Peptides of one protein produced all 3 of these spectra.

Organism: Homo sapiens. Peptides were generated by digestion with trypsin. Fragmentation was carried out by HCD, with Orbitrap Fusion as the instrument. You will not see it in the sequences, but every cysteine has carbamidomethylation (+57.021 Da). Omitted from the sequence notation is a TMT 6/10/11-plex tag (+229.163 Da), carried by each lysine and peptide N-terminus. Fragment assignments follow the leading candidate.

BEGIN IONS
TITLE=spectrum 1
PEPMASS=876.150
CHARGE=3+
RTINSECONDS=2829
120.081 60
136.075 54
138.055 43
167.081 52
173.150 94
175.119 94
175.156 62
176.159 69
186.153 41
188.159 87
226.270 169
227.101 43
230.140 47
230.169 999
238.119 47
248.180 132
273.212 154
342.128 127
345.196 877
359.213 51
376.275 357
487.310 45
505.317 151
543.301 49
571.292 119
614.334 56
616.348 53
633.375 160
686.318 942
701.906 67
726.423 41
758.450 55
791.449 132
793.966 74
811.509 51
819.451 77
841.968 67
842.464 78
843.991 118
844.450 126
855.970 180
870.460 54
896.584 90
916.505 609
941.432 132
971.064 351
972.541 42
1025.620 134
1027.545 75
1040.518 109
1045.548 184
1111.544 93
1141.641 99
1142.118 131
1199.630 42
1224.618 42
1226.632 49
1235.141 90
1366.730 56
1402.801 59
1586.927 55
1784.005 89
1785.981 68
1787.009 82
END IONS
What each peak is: y1+ +K = 376.275, y2+ +E = 505.317, y3+ +Q = 633.375, y4+ +W = 819.451, y5+ +P = 916.505, y6+ +E = 1045.548, y7+ +K = 1402.801, y7++ = 701.906, y8++ +L = 758.450, y9+ +A = 1586.927, y9++ = 793.966, y13++ = 971.064, b1+ +D = 345.196, b3+ +PE = 571.292, b4+ +D = 686.318, b7+ +PSA = 941.432, b8+ +V = 1040.518, b9+ +A = 1111.544, b10+ +L = 1224.618, b11++ +K = 791.449, b12++ +E = 855.970, y2-H2O+ = 487.310, y3-NH3+ = 616.348, y6-H2O+ = 1027.545, a3+ = 543.301, precursor-NH3+++ = 870.460, internal PE = 227.101, internal PED = 342.128, tag ion = 230.169
Possible peptides: {"DPEDPSAVALKEPWQEK": 0.99}

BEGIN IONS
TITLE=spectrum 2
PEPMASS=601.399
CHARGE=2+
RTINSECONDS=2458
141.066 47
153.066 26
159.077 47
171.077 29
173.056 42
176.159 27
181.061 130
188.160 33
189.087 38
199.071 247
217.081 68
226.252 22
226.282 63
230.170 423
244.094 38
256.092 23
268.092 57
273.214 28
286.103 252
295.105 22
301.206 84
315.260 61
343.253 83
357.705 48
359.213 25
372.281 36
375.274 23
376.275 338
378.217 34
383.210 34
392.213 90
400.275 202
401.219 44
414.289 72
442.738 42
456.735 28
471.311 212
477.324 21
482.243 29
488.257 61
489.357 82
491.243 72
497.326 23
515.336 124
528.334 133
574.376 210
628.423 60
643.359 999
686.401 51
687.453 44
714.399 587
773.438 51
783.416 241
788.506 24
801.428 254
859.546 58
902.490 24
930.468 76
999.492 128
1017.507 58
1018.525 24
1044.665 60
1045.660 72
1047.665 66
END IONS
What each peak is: y1+ +K = 376.275, y2+ +T = 477.324, y3+ +P = 574.376, y4+ +L = 687.453, y5+ +T = 788.506, y6+ +A = 859.546, b1+ +L = 343.253, b2+ +A = 414.289, b3+ +T = 515.336, b4+ +L = 628.423, b3-H2O+ = 497.326, a1+ = 315.260, tag ion = 230.170
Possible peptides: {"LATLPTK": 0.99}

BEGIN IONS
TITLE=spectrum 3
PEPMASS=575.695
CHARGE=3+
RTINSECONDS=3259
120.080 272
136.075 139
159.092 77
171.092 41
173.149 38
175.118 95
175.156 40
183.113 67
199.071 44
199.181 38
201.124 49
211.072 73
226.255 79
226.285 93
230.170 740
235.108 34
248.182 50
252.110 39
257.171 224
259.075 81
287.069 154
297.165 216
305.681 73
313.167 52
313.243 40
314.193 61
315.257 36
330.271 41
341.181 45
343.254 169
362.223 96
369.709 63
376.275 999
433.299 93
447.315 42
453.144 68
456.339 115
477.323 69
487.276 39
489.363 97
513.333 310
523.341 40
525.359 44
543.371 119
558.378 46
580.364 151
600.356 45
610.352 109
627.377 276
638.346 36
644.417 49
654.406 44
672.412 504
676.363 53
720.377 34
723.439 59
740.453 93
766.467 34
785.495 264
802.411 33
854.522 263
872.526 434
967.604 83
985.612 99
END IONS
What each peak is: y1+ +K = 376.275, y2+ +H = 513.333, y2++ = 257.171, y3+ +N = 627.377, y3++ = 314.193, b1+ +L = 343.254, b2+ +I = 456.339, b3+ +S = 543.371, b4+ +E = 672.412, b5+ +L = 785.495, b6+ +S = 872.526, b7+ +L = 985.612, y3-NH3+ = 610.352, y3-NH3++ = 305.681, y4-NH3+ = 723.439, y4-NH3++ = 362.223, b3-H2O+ = 525.359, b4-H2O+ = 654.406, b6-H2O+ = 854.522, b7-H2O+ = 967.604, a1+ = 315.257, a4+ = 644.417, internal IS-H2O = 183.113, internal IS = 201.124, internal NH = 252.110, tag ion = 230.170
Possible peptides: {"LISELSLLNHK": 0.99}

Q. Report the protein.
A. Phosphatidylinositol 4-kinase beta (PI4KB, Q9UBF8).

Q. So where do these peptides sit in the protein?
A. LATLPTK (339-345), LISELSLLNHK (352-362), DPEDPSAVALKEPWQEK (524-540).

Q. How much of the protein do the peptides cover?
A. Out of 816 residues, 35; that is 4%.